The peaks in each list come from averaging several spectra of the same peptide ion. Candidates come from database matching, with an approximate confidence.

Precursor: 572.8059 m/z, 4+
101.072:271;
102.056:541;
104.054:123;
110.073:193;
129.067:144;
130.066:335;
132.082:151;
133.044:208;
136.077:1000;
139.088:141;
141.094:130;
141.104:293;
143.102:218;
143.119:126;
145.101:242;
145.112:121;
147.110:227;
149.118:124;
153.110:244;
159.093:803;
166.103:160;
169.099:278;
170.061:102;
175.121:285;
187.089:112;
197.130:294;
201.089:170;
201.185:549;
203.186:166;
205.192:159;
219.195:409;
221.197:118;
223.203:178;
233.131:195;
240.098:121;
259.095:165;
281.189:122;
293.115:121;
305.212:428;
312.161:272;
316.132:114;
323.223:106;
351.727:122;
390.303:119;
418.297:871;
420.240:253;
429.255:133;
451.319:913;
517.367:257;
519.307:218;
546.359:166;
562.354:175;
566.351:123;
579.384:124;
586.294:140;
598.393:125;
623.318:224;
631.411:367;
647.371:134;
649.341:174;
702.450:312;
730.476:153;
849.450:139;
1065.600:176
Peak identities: 451.319 = y1 +K(itraq8) | 579.384 = y2 +Q | 418.297 = b1 +(itraq8)-I | 517.367 = b2 +V | 631.411 = b3 +N | 702.450 = b4 +A | 1065.600 = b7 +YEA | 562.354 = y2-NH3 | 390.303 = a1 | 101.072 = immonium Q | 102.056 = immonium E | 136.077 = immonium Y | 159.093 = immonium W | 305.212 = intact tag
Best match: (itraq8)-IVNAYEAWEEAEQK(itraq8)
ID confidence: 99%
Other candidates: none found
PTMs: an iTRAQ 8-plex tag on the N-terminus and an iTRAQ 8-plex tag on K14
Molecular formula: C89[13C]14H158N24[15N]2O32
Theoretical neutral mass: 2287.1946 Da
Bond coverage: 7 of 13
Source protein: PhoH-like protein (ybeZ, P0A9K3)
Residues: 316-329

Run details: The sample is from Escherichia coli. The fragmentation method was HCD.